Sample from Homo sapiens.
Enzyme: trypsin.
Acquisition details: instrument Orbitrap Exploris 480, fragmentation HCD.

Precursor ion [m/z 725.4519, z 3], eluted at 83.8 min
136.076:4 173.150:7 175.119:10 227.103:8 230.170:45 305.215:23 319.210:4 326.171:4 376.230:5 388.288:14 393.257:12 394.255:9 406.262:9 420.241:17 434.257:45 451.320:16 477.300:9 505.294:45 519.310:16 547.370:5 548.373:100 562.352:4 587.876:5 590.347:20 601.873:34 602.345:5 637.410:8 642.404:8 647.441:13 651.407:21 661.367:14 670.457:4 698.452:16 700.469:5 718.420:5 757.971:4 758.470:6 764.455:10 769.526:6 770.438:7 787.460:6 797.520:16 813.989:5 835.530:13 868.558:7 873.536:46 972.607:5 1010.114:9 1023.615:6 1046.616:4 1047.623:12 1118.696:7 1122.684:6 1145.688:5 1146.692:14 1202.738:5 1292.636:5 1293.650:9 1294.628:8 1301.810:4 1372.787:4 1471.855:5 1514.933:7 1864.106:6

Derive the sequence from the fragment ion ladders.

Since the precursor at m/z 725.4519 has charge 3+, its neutral mass is 2173.334 Da.

Starting from water plus a proton (19.018), the y series reads from the C-terminus:
y1 451.320: +432.302 = K(+304.21)
y2 548.373: +97.053 = P
y3 647.441: +99.068 = V
y5 873.536: +226.095 = maybe E + P; order not shown
y6 972.607: +99.071 = V
Remainder from the last y ion to MH+: 1201.73 = a gap of unknown composition

b-ion series, N-terminus onward, starting at 1.007 (a proton):
b1 434.257: +433.250 = E with the terminal +304.21
b2 505.294: +71.037 = A
b3 602.345: +97.051 = P
b5 770.438: +168.093 = maybe A + P; order not shown
b6 1202.738: +432.300 = K(+304.21)
b7 1301.810: +99.072 = V

Result: [TMTpro]-EAP{168.093}K[TMTpro]V{226.095}VPK[TMTpro], incomplete where a mass is shown.

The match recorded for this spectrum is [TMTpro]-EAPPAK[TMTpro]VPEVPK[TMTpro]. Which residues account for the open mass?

- PA: calculated 168.090, observed 168.093
- PE: calculated 226.095, observed 226.095
Whole peptide: calculated 2173.329 Da, measured 2173.334.

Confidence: 99%
Fragment annotation: internal-PE at 227.103; whole tag at 305.215; internal-VPE at 326.171; a1 at 406.262; b1 at 434.257; y1 at 451.320; a2 at 477.300; b2 at 505.294; y2 at 548.373; b6^2 at 601.873; b3 at 602.345; b7-H2O^2 at 642.404; y3 at 647.441; b7^2 at 651.407; internal-PPAK[TMTpro] at 698.452; internal-PAK[TMTpro]V at 700.469; y4-H2O at 758.470; b9^2 at 764.455; b5 at 770.438; internal-PPAK[TMTpro]V at 797.520; b10^2 at 813.989; y10^2 at 835.530; y5 at 873.536; y6 at 972.607; b6 at 1202.738; b7 at 1301.810